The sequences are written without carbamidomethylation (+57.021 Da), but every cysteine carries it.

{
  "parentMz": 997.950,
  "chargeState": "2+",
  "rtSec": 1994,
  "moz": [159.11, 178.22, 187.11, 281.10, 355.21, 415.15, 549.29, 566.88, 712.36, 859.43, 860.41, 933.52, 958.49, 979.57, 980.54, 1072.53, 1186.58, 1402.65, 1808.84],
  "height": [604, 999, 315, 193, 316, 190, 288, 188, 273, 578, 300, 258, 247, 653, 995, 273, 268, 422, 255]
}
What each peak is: 355.21 is y3 +HAK, 549.29 is y5 +GH, 712.36 is y6 +Y, 859.43 is y7 +F, 958.49 is y8 +V, 1072.53 is y9 +N, 1186.58 is y10 +N, 1402.65 is y12 +SE, 187.11 is b2 +SV, 159.11 is a2
Match: SVADGYSENNVFYGHHAK [high]
Chemical formula: C88H123N25O29
Theoretical neutral mass: 1993.8919 Da
Matched intensity: 47%
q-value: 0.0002
From protein: WD repeat-containing protein 1 (WDR1, O75083)
Position in protein: 517-534
Species: Homo sapiens
Residues whose order the peaks leave open: S1-V2, A3-Y6, S7-E8, G14-H15, H16-K18

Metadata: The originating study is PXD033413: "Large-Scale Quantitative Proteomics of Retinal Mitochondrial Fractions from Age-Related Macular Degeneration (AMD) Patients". Sample: Homo sapiens. RPE pellets freeze/thawed, differential centrifugation to organelle-enriched fraction; surfactant cocktail extraction, precipitation, on-pellet tryptic digestion; nano-LC (65 cm C18, 180 min) Orbitrap Fusion Lumos DDA, HCD, 240k MS1 (IonStar label-free). Recorded for this sample: material: retinal pigment epithelium, organelle-enriched fraction; clinical group: early AMD (Minnesota Grading System stage 2). The proteins were cleaved with trypsin. Acquired on Orbitrap Fusion Lumos.